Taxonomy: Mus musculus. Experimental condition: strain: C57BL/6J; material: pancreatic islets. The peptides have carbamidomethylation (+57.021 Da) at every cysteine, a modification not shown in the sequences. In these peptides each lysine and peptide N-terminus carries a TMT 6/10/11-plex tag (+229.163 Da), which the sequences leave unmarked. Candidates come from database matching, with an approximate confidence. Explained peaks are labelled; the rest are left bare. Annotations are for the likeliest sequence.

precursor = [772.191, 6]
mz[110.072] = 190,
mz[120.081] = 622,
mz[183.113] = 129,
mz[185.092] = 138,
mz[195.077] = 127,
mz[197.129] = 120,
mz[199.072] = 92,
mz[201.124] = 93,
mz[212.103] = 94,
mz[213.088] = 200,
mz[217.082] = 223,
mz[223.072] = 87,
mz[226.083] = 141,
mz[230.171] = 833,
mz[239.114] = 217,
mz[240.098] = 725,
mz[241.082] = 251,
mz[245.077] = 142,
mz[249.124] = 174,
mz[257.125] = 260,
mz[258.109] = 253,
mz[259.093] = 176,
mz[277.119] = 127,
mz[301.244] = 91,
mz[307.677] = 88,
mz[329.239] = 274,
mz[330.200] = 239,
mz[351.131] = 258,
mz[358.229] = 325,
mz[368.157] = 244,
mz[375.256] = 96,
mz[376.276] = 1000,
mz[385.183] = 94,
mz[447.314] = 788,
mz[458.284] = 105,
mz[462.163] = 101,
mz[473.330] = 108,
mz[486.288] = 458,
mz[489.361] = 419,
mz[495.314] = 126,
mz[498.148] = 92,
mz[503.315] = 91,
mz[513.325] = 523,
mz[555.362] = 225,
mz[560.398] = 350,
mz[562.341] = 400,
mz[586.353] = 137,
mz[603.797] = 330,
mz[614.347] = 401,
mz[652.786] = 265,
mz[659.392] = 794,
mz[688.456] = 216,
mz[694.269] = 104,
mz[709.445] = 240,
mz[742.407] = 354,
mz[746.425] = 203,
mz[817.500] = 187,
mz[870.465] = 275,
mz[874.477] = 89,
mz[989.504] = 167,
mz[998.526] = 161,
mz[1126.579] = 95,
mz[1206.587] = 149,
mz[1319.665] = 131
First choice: unknown